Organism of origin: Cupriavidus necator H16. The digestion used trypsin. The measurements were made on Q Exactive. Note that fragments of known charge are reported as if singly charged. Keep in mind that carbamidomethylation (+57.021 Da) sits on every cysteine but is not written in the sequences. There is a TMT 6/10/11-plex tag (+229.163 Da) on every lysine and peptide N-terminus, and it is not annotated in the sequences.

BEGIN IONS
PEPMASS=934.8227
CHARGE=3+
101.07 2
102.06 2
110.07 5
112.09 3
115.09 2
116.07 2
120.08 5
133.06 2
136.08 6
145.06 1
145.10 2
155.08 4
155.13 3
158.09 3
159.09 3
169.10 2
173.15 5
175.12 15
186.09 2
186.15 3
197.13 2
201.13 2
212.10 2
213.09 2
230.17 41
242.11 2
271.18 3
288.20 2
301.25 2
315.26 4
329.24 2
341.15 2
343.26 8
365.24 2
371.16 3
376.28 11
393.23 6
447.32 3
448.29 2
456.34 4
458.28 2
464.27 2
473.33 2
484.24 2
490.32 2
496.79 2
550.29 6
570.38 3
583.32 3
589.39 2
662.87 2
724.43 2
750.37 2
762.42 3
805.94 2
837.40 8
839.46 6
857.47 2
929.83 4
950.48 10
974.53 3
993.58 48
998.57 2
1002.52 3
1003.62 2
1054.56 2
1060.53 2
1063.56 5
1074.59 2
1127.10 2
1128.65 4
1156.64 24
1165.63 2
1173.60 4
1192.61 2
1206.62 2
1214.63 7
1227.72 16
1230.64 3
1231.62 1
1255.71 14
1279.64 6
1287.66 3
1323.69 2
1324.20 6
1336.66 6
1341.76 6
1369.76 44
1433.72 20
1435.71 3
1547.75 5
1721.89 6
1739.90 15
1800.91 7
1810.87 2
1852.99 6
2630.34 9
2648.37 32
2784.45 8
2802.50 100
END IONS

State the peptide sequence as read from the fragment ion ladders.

Precursor (3+) at m/z 934.8227: neutral mass 2801.446 Da.

Start at 19.018 (water plus a proton) and follow the y series from the C-terminus:
y1 175.12: +156.10 = R
y2 288.20: +113.08 = L/I
y4 550.29: +262.09 = a gap (could be D + F, or M + M, in either order)
y6 750.37: +200.08 = a gap (could be A + E, in either order)
y7 837.40: +87.03 = S
y8 950.48: +113.08 = L/I
y9 1063.56: +113.08 = L/I
y10 1192.61: +129.05 = E
y11 1279.64: +87.03 = S
y12 1336.66: +57.02 = G
y13 1433.72: +97.06 = P
y14 1547.75: +114.03 = N
Last y ion to whole peptide (MH+): 1254.70 = a gap, left open

b series, N-terminal end first, starting from the mass of a proton (1.007):
b1 393.23: +392.22 = Y with the terminal +229.16
b2 464.27: +71.04 = A
b 993.58: +529.31 = a gap, left open
b 1156.64: +163.06 = Y
b 1255.71: +99.07 = V
b 1369.76: +114.05 = N
b 1739.90: +370.14 = a gap, left open
b 1852.99: +113.09 = L/I

Putting the steps together: YA[gap 529.31]YVNPGSELLS[gap 200.08][gap 262.09]LR. This is not a full sequence. L stands for leucine or isoleucine, which have the same mass.

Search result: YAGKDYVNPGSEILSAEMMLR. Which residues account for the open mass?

- GK(+229.16)D: calculated 529.306, observed 529.31
- AE: calculated 200.080, observed 200.08
- MM: calculated 262.081, observed 262.09
The peptide's calculated mass is 2801.450 Da.

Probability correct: 0.99
Fragment annotation:
m/z 102.06: imm(E)
m/z 112.09: imm(R-NH3)
m/z 136.08: imm(Y)
m/z 145.06: internal GS
m/z 155.08: internal PG
m/z 158.09: y1-NH3
m/z 175.12: y1
m/z 201.13: internal LS
m/z 212.10: internal NP
m/z 230.17: tag ion
m/z 242.11: internal PGS
m/z 271.18: y2-NH3
m/z 288.20: y2
m/z 365.24: a1
m/z 371.16: internal PGSE
m/z 393.23: b1
m/z 464.27: b2
m/z 484.24: internal PGSEI
m/z 550.29: y4
m/z 750.37: y6
m/z 762.42: b10(2+)
m/z 805.94: b11(2+)
m/z 837.40: y7
m/z 950.48: y8
m/z 974.53: b14-H2O(2+)
m/z 993.58: b5
m/z 1063.56: y9
m/z 1127.10: b17(2+)
m/z 1128.65: a6
m/z 1156.64: b6
m/z 1192.61: y10
m/z 1227.72: a7
m/z 1255.71: b7
m/z 1279.64: y11
m/z 1336.66: y12
m/z 1341.76: a8
m/z 1369.76: b8
m/z 1433.72: y13
m/z 1547.75: y14
m/z 1721.89: b12-H2O
m/z 1739.90: b12
m/z 1852.99: b13